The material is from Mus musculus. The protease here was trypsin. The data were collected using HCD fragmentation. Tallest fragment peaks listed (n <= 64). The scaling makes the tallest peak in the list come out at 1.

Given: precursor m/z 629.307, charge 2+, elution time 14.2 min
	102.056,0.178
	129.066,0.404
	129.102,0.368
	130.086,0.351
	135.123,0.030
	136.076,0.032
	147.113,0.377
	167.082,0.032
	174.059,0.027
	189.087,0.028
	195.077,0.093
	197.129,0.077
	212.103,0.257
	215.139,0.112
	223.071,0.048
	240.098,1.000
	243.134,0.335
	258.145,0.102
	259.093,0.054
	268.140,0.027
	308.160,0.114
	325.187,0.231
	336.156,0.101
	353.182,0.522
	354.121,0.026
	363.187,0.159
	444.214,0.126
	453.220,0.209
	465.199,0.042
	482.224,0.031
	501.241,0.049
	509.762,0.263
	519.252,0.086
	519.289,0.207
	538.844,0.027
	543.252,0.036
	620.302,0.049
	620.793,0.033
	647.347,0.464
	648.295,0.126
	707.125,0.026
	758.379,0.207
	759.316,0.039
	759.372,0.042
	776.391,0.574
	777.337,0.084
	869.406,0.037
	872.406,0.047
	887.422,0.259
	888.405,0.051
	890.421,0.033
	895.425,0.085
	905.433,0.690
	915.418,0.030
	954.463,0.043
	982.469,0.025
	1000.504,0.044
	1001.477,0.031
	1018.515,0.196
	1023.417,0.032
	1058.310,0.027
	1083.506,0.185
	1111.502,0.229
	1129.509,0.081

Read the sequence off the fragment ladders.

Precursor: m/z 629.307; charge: 2+; neutral mass: 1256.599 Da.

Stepping through the y ions from the C-terminus, beginning from water plus a proton (19.018):
y1 147.113: +128.095 = K
y3 363.187: +216.074 = a mass that would fit D + T, or E + S
y4 519.289: +156.102 = R
y5 647.347: +128.058 = Q
y6 776.391: +129.044 = E
y7 905.433: +129.042 = E
y8 1018.515: +113.082 = L/I
Difference between MH+ and the last y ion: 239.09 = a stretch that the mass alone does not identify

b series, N-terminal end first, starting from the mass of a proton (1.007):
b? 240.098: +239.091 = a stretch that the mass alone does not identify
b? 353.182: +113.084 = L/I
b? 482.224: +129.042 = E
b? 895.425: +413.201 = a stretch that the mass alone does not identify
b? 1111.502: +216.077 = a mass that would fit D + T, or E + S
From the last b ion to the whole peptide (MH+, less water): 128.09 = K

Together the steps give [239.091 Da]LEEQR[216.077 Da]K, with each open stretch written as its mass. I and L are not distinguished.

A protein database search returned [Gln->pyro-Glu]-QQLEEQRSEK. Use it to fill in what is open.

The gap of 239.091 is [Gln->pyro-Glu]-QQ, calculated 239.091.
The gap of 216.077 is SE, calculated 216.075.
Total: 1256.600 Da calculated, 1256.599 Da from the precursor.

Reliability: 0.99
Explained peaks:
imm(E): 102.056
y1-H2O: 129.102
y1-NH3: 130.086
y1: 147.113
a2: 212.103
int LE-CO: 215.139
b2-NH3: 223.071
b2: 240.098
int LE: 243.134
y2-H2O: 258.145
int EE: 259.093
a3: 325.187
b3-NH3: 336.156
b3: 353.182
y3: 363.187
y7-H2O 2+: 444.214
y7 2+: 453.220
b4-NH3: 465.199
b4: 482.224
int EQRS: 501.241
y8 2+: 509.762
y4: 519.289
int EEQR: 543.252
precursor-H2O 2+: 620.302
precursor-NH3 2+: 620.793
y5: 647.347
y6-H2O: 758.379
y6: 776.391
y7-H2O: 887.422
y7-NH3: 888.405
b7: 895.425
y7: 905.433
y8-H2O: 1000.504
y8: 1018.515
a9: 1083.506
b9: 1111.502